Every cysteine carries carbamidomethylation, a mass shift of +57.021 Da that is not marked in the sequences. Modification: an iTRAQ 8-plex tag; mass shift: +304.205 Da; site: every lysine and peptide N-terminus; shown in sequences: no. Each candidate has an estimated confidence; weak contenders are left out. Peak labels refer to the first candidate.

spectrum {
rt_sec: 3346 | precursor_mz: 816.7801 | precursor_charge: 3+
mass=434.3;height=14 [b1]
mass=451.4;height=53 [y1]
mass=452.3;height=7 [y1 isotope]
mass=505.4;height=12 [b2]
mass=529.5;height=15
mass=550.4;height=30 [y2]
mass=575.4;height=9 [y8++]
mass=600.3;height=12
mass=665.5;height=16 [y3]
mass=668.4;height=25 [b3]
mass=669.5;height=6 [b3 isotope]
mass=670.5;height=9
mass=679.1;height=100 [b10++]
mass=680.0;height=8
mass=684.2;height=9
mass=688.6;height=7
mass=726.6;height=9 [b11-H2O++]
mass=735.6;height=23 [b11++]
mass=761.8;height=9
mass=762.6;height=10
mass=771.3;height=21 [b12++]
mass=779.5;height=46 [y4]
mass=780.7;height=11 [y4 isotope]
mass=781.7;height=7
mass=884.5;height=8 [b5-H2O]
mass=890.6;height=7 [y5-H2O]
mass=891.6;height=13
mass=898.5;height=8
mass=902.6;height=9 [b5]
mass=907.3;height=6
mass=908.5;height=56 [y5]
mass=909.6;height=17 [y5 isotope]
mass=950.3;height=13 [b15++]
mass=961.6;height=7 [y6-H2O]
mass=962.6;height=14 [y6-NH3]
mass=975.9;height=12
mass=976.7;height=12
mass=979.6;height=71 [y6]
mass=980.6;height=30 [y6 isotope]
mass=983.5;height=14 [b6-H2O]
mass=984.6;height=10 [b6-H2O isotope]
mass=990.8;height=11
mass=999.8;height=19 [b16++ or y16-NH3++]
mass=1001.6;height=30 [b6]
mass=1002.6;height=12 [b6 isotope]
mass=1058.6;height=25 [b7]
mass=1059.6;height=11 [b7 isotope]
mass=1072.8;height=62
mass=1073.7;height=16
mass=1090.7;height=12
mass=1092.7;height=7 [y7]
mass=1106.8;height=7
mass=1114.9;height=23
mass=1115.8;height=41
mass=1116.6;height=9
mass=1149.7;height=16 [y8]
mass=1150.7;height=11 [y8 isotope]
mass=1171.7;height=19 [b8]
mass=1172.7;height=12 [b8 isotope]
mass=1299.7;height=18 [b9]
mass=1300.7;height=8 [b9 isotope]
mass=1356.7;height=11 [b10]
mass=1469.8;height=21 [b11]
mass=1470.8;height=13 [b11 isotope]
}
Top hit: EAYFSVGLQGIAENDVK 99%
PTMs: only the fixed ones
Calculated mass: 2447.3158 Da
Intensity explained: 73%
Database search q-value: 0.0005
Protein match: Presequence protease, mitochondrial (Pitrm1, A0A0G2K6D5)
Protein positions: 385-401
Measured neutral mass: 2447.318 Da
Order not fixed by the main ion series: F4-S5

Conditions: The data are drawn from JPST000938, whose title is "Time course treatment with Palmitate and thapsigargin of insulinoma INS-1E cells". The sample was taken from Rattus rattus. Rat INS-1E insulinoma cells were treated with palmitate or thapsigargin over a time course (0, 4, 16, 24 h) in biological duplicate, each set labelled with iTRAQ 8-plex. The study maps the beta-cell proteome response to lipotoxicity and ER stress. Sample conditions: material: INS-1E insulinoma cells; strain: INS-1E. Enzyme: trypsin. MS2 spectra: CID, acquired on LTQ Orbitrap Velos. MS2 resolution: low (0.5 m/z tolerance).